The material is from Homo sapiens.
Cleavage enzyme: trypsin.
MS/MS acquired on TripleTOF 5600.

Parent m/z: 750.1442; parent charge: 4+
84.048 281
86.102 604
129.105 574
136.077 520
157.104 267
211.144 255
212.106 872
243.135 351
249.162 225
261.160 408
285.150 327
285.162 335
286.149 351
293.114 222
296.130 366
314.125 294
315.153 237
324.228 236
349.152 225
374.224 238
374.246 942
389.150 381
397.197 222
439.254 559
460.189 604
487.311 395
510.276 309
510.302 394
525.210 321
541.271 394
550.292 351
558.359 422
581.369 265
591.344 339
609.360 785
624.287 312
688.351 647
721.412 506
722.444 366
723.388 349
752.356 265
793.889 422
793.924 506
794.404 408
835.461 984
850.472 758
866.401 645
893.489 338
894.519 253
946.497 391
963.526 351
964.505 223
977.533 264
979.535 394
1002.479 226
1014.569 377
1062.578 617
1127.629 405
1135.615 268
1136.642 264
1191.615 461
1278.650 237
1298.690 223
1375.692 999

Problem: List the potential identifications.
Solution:
#1 GVQPLLDAVLEYLPNPSEVQNYAILNK | 0.99

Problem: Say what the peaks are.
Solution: 129.105 -> a2; 136.077 -> imm Y; 261.160 -> y2; 285.150 -> b3; 324.228 -> internal PLL; 374.246 -> y3; 439.254 -> internal PLLD; 487.311 -> y4; 558.359 -> y5; 591.344 -> b6-NH3; 609.360 -> internal PLLDAV; 688.351 -> y12²⁺; 721.412 -> y6; 723.388 -> b7; 793.924 -> y14²⁺; 835.461 -> y7; 893.489 -> b9; 946.497 -> y8-NH3; 963.526 -> y8; 1062.578 -> y9; 1135.615 -> b11; 1191.615 -> y10; 1278.650 -> y11; 1298.690 -> b12; 1375.692 -> y12

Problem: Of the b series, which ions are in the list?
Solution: b3, b7, b9, b11 and b12.

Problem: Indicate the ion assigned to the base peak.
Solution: The ion observed at m/z 1375.692 is y12. It represents the last 12 residues (PSEVQNYAILNK), charge 1+.

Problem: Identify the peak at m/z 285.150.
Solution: Ion: b3. m/z: 285.150. Corresponds to the first 3 residues (GVQ), charge 1+.